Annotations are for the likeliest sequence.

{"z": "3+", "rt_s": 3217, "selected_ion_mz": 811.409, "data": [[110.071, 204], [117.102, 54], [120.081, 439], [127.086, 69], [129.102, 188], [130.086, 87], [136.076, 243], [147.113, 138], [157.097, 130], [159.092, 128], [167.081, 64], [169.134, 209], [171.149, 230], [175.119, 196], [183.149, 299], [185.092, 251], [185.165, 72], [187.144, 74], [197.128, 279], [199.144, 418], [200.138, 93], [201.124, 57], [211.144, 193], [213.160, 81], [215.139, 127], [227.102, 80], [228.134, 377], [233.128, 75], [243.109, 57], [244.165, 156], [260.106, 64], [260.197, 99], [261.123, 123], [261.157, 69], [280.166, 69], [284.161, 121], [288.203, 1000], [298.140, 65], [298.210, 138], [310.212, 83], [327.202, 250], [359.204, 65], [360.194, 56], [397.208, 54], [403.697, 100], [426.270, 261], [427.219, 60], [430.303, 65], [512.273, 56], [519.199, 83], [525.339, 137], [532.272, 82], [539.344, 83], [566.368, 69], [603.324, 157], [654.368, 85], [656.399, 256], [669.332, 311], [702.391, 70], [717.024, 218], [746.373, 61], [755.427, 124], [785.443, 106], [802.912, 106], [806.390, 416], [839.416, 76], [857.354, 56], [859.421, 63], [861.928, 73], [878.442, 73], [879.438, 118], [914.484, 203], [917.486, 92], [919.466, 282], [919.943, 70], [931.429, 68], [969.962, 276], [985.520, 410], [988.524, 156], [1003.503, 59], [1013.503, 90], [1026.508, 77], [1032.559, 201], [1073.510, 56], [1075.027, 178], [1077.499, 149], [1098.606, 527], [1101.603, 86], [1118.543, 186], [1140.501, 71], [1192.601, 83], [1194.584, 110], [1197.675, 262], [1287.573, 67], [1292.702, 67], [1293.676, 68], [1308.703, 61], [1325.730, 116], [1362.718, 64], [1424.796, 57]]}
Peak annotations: {"y1": 175.12, "y2": 288.20, "y4": 532.27, "y5": 669.33, "y6": 806.39, "y6++": 403.70, "y7": 919.47, "y8": 1032.56, "y10": 1292.70, "y14++": 861.93, "y16++": 969.96, "y17++": 1026.51, "y18++": 1075.03, "y18+++": 717.02, "y19++": 1118.54, "b2": 197.13, "b3": 284.16, "b8": 839.42, "b11": 1140.50, "b12": 1287.57, "a2": 169.13, "internal PLTD": 427.22, "immonium H": 110.07, "immonium F": 120.08}
Matches:
#1 VPSPLTDEEGDFILIHHEDLR (high)
Modifications: none
Chemical formula: C108H166N28O36
Calculated mass: 2431.2020 Da
Explained intensity: 35%
Backbone bonds with an ion: 15 of 20
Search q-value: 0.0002
From protein: Coiled-coil and C2 domain-containing protein 1B (CC2D1B, Q5T0F9)
Measured neutral mass: 2431.205 Da
Residues whose order the peaks leave open: V1-P2, T6-D7, E9-D11, E18-D19

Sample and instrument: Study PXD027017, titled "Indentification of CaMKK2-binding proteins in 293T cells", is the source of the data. Sample organism: Homo sapiens. Sample conditions: strain: HEK293T; material: cells; genotype: overexpression of Flag-CaMKK2; treatment: pull-down with bait Flag-CaMKK2; extract: anti-Flag immunoprecipitate. The sample was digested using trypsin. The fragmentation method was HCD, and the measurements were made on Q Exactive.